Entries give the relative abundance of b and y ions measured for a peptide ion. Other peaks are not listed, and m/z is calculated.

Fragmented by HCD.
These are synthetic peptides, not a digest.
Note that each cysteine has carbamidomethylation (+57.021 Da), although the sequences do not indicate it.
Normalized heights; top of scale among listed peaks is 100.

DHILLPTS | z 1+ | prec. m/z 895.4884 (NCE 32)
253.0931=57 b2; 304.1503=10 y3;
366.1772=93 b3; 417.2344=4 y4;
479.2613=100 b4; 592.3453=41 b5

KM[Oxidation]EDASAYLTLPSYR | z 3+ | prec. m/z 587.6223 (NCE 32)
175.1190=7 y1; 261.6372=12 y4++;
318.1792=2 y5++; 425.2143=5 y3;
456.6920=2 b8++; 520.2072=2 b4;
522.2671=100 y4; 563.7579=4 b10++;
591.2443=3 b5; 635.3511=20 y5;
678.2763=5 b6; 736.3988=56 y6;
749.3134=38 b7; 849.4828=13 y7;
912.3768=31 b8; 1012.5462=3 y8;
1025.4608=4 b9

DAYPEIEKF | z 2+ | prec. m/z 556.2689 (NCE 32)
166.0863=16 y1; 187.0713=19 b2;
294.1812=19 y2; 350.1347=6 b3;
381.7053=49 y6++; 423.2238=14 y3;
463.2369=11 y7++; 536.3079=14 y4;
665.3505=13 y5; 762.4033=100 y6;
925.4666=13 y7; 946.4517=2 b8

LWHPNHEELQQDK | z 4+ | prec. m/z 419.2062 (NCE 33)
147.1128=91 y1; 219.1184=17 b3++;
262.1397=87 y2; 300.1707=33 b2;
348.4946=15 b8+++; 390.1983=46 y3;
393.1957=33 b6++; 413.1984=6 y10+++;
437.2296=98 b3; 457.7170=69 b7++;
458.8847=13 y11+++; 509.9040=15 b12+++;
513.7462=35 y8++; 518.2569=28 y4;
520.9112=7 y12+++; 522.2383=100 b8++;
570.7676=15 y9++; 578.7803=22 b9++;
619.2940=50 y10++; 631.3409=24 y5;
648.3253=9 b5; 760.3835=26 y6;
785.3842=20 b6; 889.4261=24 y7;
1026.4851=11 y8; 1043.4694=20 b8

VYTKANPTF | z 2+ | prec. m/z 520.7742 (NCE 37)
166.0863=77 y1; 263.1390=53 b2;
267.1339=29 y2; 364.1867=81 y3;
478.2296=17 y4; 492.2816=5 b4;
563.3188=15 b5; 677.3617=100 y6;
778.4094=72 y7; 875.4622=4 b8;
941.4727=21 y8

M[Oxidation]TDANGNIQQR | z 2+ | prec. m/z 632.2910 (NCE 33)
175.1190=22 y1; 249.0903=51 b2;
303.1775=30 y2; 364.1173=27 b3;
415.2174=3 y7++; 431.2361=54 y3;
435.1544=11 b4; 544.3202=26 y4;
549.1973=3 b5; 658.3631=21 y5;
715.3846=95 y6; 720.2617=2 b7;
829.4275=100 y7; 833.3458=2 b8;
900.4646=77 y8; 1015.4915=84 y9;
1116.5392=19 y10

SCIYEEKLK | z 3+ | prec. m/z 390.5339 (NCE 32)
147.1128=38 y1; 194.6496=2 y3++;
248.0699=79 b2; 259.1708=2 y4++;
260.1969=43 y2; 361.1540=16 b3;
388.2918=35 y3; 405.2238=31 y6++;
461.7658=6 y7++; 517.3344=56 y4;
524.2173=1 b4; 541.7812=2 y8++;
646.3770=82 y5; 809.4404=100 y6;
922.5244=3 y7